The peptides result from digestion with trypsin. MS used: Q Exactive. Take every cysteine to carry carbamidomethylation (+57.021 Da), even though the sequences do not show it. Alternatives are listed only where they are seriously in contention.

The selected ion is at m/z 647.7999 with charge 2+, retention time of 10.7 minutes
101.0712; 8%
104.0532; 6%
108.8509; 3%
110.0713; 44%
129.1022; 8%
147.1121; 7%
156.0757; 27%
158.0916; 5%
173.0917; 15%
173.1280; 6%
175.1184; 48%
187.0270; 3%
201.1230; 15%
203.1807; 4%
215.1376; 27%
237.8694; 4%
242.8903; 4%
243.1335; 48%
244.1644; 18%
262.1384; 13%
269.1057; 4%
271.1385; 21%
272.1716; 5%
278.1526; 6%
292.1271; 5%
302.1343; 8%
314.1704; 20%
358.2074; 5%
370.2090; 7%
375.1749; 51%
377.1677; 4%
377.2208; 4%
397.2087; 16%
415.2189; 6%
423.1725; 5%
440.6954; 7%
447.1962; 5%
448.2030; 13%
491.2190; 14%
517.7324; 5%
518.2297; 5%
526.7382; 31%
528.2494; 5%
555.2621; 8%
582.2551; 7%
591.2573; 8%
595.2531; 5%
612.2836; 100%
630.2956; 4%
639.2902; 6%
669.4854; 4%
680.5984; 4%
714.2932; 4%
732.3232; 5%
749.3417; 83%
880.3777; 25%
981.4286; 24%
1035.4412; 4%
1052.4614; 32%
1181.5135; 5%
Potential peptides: {"IEATMHGGGHER": "65%", "LEATMHGGGHER": "35%"}
Observed mass: 1293.585 Da
Peak annotations, assuming the first: imm. M at 104.0532; imm. H at 110.0713; y1-NH3+ at 158.0916; internal-AT at 173.0917; y1+ at 175.1184; a2+ at 215.1376; b2+ at 243.1335; internal-MH at 269.1057; internal-EAT at 302.1343; b3+ at 314.1704; y7++ at 375.1749; b4-H2O+ at 397.2087; b4+ at 415.2189; y8++ at 440.6954; y9++ at 491.2190; y10-H2O++ at 517.7324; y10-H2O++ isotope at 518.2297; y10++ at 526.7382; b5-H2O+ at 528.2494; y5+ at 555.2621; y11-H2O++ at 582.2551; y11++ at 591.2573; y6-NH3+ at 595.2531; y6+ at 612.2836; precursor-NH3++ at 639.2902; y7+ at 749.3417; y8+ at 880.3777; y9+ at 981.4286; y10-NH3+ at 1035.4412; y10+ at 1052.4614; y11+ at 1181.5135